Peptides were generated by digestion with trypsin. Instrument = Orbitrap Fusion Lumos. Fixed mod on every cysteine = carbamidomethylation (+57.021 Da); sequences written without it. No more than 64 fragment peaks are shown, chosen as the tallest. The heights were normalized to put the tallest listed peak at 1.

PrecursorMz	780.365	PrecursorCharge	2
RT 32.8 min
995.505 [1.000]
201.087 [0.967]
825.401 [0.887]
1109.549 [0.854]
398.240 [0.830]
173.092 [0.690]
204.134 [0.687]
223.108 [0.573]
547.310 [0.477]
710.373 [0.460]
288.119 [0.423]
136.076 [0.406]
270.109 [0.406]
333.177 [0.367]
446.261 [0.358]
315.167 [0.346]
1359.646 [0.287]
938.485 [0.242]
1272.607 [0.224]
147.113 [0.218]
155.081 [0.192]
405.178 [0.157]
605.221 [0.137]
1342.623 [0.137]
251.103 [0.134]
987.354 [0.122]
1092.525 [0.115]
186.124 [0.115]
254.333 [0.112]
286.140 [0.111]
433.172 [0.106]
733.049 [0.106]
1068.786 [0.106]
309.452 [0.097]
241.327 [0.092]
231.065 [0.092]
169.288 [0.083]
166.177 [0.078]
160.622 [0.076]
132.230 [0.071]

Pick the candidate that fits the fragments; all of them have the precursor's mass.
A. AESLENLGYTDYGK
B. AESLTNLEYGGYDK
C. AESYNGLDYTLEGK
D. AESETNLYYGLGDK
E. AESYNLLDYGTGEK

The answer is C. Looking at matched b and y ions, we get 6 for A, 5 for B, 14 for C, 5 for D and 8 for E.

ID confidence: 0.99
Fragment annotation: 995.505 [y9]; 201.087 [b2]; 825.401 [y7]; 1109.549 [y10]; 173.092 [a2]; 204.134 [y2]; 223.108 [int(SY-CO)]; 547.310 [y5]; 710.373 [y6]; 288.119 [b3]; 136.076 [immonium Y]; 270.109 [b3-H2O]; 333.177 [y3]; 446.261 [y4]; 315.167 [y3-H2O]; 1359.646 [y12]; 938.485 [y8]; 1272.607 [y11]; 147.113 [y1]; 605.221 [b6-NH3]; 1342.623 [y12-NH3]; 251.103 [int(SY)]; 1092.525 [y10-NH3]; 186.124 [y2-H2O]; 286.140 [int(GLD)]; 433.172 [b4-H2O]